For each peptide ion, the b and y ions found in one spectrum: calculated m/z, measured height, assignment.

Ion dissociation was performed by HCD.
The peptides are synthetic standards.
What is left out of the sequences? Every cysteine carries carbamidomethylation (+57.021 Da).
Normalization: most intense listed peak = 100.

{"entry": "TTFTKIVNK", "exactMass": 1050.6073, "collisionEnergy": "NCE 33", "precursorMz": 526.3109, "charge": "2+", "peaks": {"147.113": [32, "y1"], "203.103": [60, "b2"], "261.156": [39, "y2"], "350.171": [5, "b3"], "351.729": [9, "y6 2+"], "360.224": [26, "y3"], "425.263": [59, "y7 2+"], "451.219": [9, "b4"], "473.308": [29, "y4"], "475.787": [34, "y8 2+"], "579.314": [5, "b5"], "601.403": [35, "y5"], "692.398": [15, "b6"], "702.451": [75, "y6"], "791.466": [11, "b7"], "849.519": [100, "y7"], "905.509": [4, "b8"], "950.567": [9, "y8"]}}

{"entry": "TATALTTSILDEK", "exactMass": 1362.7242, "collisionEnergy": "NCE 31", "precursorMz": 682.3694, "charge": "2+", "peaks": {"147.113": [21, "y1"], "173.092": [58, "b2"], "274.140": [11, "b3"], "276.155": [17, "y2"], "345.177": [13, "b4"], "391.182": [14, "y3"], "403.219": [3, "y7 2+"], "458.261": [4, "b5"], "504.266": [21, "y4"], "704.383": [24, "y6"], "805.430": [38, "y7"], "906.478": [100, "y8"], "1019.562": [57, "y9"], "1090.599": [36, "y10"], "1191.647": [24, "y11"]}}

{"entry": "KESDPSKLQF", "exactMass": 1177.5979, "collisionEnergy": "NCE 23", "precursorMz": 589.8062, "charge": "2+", "peaks": {"166.086": [3, "y1"], "258.145": [7, "b2"], "294.145": [15, "y2"], "345.177": [4, "b3"], "407.229": [7, "y3"], "460.204": [88, "b4"], "507.267": [74, "b9 2+"], "557.257": [4, "b5"], "644.289": [7, "b6"], "719.409": [100, "y6"], "772.384": [14, "b7"], "834.436": [6, "y7"], "885.468": [24, "b8"], "921.468": [34, "y8"], "1050.510": [37, "y9"]}}